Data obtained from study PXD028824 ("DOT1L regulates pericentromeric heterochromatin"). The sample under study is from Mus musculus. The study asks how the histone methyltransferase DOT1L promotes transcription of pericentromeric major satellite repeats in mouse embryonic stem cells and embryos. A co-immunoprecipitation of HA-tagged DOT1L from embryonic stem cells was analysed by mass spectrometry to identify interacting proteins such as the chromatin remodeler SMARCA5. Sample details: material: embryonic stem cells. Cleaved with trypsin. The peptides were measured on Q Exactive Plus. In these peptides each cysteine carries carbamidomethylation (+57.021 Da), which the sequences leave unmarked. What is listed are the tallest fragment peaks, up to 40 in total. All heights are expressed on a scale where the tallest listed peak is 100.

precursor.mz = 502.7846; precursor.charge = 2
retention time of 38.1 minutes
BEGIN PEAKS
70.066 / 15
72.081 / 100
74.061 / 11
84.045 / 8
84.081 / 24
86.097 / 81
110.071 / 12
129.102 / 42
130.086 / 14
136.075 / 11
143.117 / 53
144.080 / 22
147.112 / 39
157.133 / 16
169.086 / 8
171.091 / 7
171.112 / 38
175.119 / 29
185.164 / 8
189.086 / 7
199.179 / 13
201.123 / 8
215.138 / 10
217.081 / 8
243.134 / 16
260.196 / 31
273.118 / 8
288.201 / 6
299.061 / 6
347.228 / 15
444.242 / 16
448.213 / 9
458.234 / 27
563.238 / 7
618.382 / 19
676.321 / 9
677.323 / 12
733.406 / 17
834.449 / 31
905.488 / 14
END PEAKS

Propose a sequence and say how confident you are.
1. VATDGTITVK	99%

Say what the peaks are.
72.081: immonium V, 74.061: immonium T, 84.081: immonium K-NH3, 86.097: immonium L/I, 129.102: y1-H2O, 130.086: y1-NH3, 143.117: a2, 147.112: y1, 171.112: b2, 189.086: int(TD-CO), 201.123: int(TV), 215.138: int(TI), 217.081: int(TD), 347.228: y3, 444.242: y9-H2O^2+, 618.382: y6, 733.406: y7, 834.449: y8, 905.488: y9

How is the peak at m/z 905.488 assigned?
m/z 905.488 corresponds to y9, i.e. the last 9 residues (ATDGTITVK), charge 1+.

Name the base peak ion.
You are looking at immonium V at m/z 72.081, which corresponds to the immonium ion of valine.